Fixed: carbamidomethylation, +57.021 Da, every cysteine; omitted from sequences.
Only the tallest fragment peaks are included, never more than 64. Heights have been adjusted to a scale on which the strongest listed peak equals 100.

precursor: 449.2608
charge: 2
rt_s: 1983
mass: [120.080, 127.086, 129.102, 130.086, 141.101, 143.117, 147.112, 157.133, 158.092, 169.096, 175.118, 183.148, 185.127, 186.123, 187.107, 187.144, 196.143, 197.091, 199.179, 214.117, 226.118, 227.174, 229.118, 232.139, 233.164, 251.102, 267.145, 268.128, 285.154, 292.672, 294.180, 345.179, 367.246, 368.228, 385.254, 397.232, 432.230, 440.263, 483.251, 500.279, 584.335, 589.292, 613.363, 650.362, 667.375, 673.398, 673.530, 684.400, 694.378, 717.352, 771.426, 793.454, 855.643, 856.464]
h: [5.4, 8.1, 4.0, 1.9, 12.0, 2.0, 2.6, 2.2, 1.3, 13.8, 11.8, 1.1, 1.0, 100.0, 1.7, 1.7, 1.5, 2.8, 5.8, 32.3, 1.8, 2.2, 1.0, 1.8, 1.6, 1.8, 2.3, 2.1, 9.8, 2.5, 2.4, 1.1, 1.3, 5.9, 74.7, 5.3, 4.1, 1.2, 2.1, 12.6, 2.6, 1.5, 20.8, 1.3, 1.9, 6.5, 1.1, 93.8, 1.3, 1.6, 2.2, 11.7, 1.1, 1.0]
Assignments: 175.118 is y1 +R; 385.254 is y3 +PL; 500.279 is y4 +D; 613.363 is y5 +I; 684.400 is y6 +A; 214.117 is b2 +NV; 285.154 is b3 +A; 158.092 is y1-NH3; 367.246 is y3-H2O; 368.228 is y3-NH3; 483.251 is y4-NH3; 667.375 is y6-NH3; 197.091 is b2-NH3; 267.145 is b3-H2O; 268.128 is b3-NH3; 186.123 is a2; 157.133 is internal-AI-CO; 185.127 is internal-AI; 229.118 is internal-ID
Interpretation: NVAIDPLR
Probability correct: 99%
Modified residues: none
Chemical formula: C39H68N12O12
Calculated monoisotopic mass: 896.5080 Da
Bonds covered: 5 of 7

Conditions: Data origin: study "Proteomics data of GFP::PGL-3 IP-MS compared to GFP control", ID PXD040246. The sample derives from Caenorhabditis elegans. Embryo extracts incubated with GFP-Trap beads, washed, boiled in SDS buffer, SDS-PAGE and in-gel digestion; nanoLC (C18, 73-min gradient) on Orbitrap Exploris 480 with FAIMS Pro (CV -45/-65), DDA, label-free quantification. Enzyme used for proteolysis: trypsin. Instrument = Orbitrap Exploris 480; fragmentation = HCD.